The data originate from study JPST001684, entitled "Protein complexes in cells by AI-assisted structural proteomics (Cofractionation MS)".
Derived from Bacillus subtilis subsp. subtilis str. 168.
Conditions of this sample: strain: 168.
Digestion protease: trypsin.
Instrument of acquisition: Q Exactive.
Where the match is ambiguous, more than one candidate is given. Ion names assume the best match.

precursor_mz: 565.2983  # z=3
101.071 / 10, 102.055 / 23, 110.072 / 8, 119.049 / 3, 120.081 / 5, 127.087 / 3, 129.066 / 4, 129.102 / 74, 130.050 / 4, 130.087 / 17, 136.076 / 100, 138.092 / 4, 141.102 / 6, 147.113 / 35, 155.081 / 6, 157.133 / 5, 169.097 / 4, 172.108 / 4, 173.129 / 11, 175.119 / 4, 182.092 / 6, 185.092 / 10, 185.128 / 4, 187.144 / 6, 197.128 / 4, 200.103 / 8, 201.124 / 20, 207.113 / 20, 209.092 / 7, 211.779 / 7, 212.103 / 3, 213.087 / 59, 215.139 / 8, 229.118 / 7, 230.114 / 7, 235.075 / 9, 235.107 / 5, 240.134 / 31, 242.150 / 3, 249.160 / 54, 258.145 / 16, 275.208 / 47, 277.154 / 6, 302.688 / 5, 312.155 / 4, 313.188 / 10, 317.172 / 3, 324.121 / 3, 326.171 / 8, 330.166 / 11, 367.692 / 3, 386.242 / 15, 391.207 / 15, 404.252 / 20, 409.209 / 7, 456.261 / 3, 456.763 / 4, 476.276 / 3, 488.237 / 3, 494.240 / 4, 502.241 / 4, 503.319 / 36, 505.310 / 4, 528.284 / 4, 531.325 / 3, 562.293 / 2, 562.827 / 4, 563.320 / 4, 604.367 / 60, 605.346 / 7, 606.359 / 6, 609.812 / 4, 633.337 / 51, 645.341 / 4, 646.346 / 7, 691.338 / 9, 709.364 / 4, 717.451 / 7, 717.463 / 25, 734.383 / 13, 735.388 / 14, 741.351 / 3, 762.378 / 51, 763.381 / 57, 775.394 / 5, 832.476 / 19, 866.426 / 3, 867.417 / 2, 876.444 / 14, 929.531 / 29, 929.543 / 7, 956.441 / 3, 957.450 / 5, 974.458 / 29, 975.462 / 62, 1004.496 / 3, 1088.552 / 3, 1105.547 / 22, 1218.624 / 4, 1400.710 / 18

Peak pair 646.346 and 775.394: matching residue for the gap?
The peaks are 129.048 apart, matching glutamate (E) with residue mass 129.043.

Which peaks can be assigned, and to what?
147.113 (y1); 531.325 (y4); 646.346 (y5); 775.394 (y6); 876.444 (y7); 1004.496 (y8); 1105.547 (y9); 1218.624 (y10); 609.812 (y10^2+); 645.341 (y11^2+); 709.364 (y12^2+); 277.154 (b2); 129.102 (y1-H2O); 130.087 (y1-NH3); 494.240 (y8-NH3^2+); 1400.710 (y12-NH3); 249.160 (a2); 313.188 (int(IQA)); 101.071 (imm(Q)); 102.055 (imm(E)); 136.076 (imm(Y))

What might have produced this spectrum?
#1 YIQAITQTEDDRIK, very high, 99%

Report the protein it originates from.
Uncharacterized protein YvyG (yvyG, P39808), residues 49 to 62.

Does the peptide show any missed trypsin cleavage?
After R12; 1 in total.